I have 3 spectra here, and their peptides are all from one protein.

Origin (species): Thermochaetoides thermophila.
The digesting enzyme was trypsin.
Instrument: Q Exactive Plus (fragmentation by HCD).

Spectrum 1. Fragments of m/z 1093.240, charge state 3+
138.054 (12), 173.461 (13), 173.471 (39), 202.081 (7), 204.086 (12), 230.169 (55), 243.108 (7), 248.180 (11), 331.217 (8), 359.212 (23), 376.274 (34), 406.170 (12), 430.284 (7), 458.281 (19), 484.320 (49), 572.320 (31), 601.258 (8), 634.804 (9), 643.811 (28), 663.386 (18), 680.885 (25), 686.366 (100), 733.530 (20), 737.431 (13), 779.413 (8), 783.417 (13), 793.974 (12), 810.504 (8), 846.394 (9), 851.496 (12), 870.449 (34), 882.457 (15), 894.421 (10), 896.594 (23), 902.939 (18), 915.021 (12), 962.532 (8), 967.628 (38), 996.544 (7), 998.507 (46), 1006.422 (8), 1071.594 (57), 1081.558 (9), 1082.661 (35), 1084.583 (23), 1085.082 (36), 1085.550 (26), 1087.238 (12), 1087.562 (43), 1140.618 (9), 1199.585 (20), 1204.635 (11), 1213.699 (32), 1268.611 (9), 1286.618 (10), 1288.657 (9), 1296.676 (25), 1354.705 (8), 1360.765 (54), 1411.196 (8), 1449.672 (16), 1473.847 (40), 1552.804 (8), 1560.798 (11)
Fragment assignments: internal SN at 202.081, cleaved tag at 230.169, internal QN at 243.108, a1 at 331.217, b1 at 359.212, y1 at 376.274, internal YQN at 406.170, a2 at 430.284, b2 at 458.281, y4(2+) at 484.320, b3 at 572.320, internal PSQSNS at 601.258, y7(2+) at 680.885, b4 at 686.366, y2 at 733.530, y8(2+) at 737.431, b5 at 783.417, y9(2+) at 793.974, b6 at 870.449, y3 at 896.594, y11(2+) at 915.021, y4 at 967.628, y12(2+) at 996.544, b7 at 998.507, y5 at 1082.661, b8 at 1085.550, precursor-H2O(3+) at 1087.238, precursor-NH3(3+) at 1087.562, b9 at 1199.585, y16(2+) at 1204.635, y6 at 1213.699, b10-H2O at 1268.611, b10 at 1286.618, y18(2+) at 1296.676, y7 at 1360.765, b11 at 1449.672, y8 at 1473.847
Proposed peptide: [+229.1629]-EVNNPSQSNSYQNILFMDAYK[+229.1629]K[+229.1629]
Est. probability: 99%

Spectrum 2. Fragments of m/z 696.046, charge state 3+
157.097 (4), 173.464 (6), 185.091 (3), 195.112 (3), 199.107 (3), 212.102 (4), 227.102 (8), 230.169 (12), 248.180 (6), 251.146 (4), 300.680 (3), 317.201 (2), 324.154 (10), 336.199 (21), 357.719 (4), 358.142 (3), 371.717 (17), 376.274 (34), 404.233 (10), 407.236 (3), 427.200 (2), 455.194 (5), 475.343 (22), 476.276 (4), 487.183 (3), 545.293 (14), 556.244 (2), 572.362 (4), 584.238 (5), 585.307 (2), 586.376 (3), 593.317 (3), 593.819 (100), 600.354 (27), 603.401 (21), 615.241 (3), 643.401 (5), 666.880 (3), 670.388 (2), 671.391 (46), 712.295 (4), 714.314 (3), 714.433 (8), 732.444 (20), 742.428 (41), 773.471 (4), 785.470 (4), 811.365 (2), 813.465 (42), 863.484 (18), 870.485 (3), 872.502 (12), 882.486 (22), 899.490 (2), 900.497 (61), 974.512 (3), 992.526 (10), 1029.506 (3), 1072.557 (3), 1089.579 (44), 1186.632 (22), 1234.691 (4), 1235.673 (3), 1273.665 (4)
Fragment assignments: internal SP-CO at 157.097, internal SP at 185.091, internal PP at 195.112, internal PE-CO at 199.107, internal PE at 227.102, cleaved tag at 230.169, b1 at 317.201, internal PPE at 324.154, y4-H2O(2+) at 357.719, internal PEM at 358.142, y1 at 376.274, b2 at 404.233, internal PPEM at 455.194, y2 at 475.343, internal PEME at 487.183, y7(2+) at 545.293, a4 at 572.362, internal PPEME at 584.238, y8-NH3(2+) at 585.307, y3-NH3 at 586.376, y8(2+) at 593.819, b4 at 600.354, y3 at 603.401, internal PEMEQ at 615.241, b5 at 671.391, internal PPEMEQ at 712.295, internal PEMEQV at 714.314, y4-H2O at 714.433, y4 at 732.444, b6 at 742.428, a7 at 785.470, b7 at 813.465, y5 at 863.484, a8 at 872.502, b8-H2O at 882.486, b8 at 900.497, y6-H2O at 974.512, y6 at 992.526, y7-NH3 at 1072.557, y7 at 1089.579, y8 at 1186.632, y9 at 1273.665
Proposed peptide: [+229.1629]-SSPVAAASPPEMEQVK[+229.1629]
Est. probability: 99%

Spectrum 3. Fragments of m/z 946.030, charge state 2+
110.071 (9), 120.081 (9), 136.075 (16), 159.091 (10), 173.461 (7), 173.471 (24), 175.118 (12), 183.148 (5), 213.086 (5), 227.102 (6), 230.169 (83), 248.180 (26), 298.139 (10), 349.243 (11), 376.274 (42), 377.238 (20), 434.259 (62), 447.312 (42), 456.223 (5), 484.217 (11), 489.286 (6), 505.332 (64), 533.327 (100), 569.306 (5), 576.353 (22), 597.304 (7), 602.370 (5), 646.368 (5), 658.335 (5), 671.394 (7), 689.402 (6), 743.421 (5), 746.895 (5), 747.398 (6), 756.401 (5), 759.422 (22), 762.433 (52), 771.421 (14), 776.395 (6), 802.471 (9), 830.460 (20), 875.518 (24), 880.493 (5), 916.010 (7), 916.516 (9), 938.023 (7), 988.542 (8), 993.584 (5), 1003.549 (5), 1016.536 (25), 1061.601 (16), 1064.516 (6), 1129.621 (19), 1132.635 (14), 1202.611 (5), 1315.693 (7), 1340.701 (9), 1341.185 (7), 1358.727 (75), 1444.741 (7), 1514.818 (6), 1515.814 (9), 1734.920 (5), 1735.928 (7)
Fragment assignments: immonium F at 120.081, immonium W at 159.091, internal PE at 227.102, cleaved tag at 230.169, internal PEA at 298.139, a1 at 349.243, y1 at 376.274, b1 at 377.238, b2 at 434.259, y2 at 447.312, internal PEAW at 484.217, a3 at 505.332, b3 at 533.327, y3 at 576.353, internal PEAWI at 597.304, b5 at 759.422, y4 at 762.433, b6 at 830.460, y5 at 875.518, a7 at 988.542, b7 at 1016.536, y6 at 1061.601, b8 at 1129.621, y7 at 1132.635, b9 at 1315.693, y9 at 1358.727, b10 at 1444.741, y11 at 1514.818, y11 iso1 at 1515.814
Proposed peptide: [+229.1629]-FGVPEAWIWEAK[+229.1629]
Est. probability: 99%

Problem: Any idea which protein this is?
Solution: Nucleoporin NUP145 (NUP145, G0SAK3, Chaetomium thermophilum).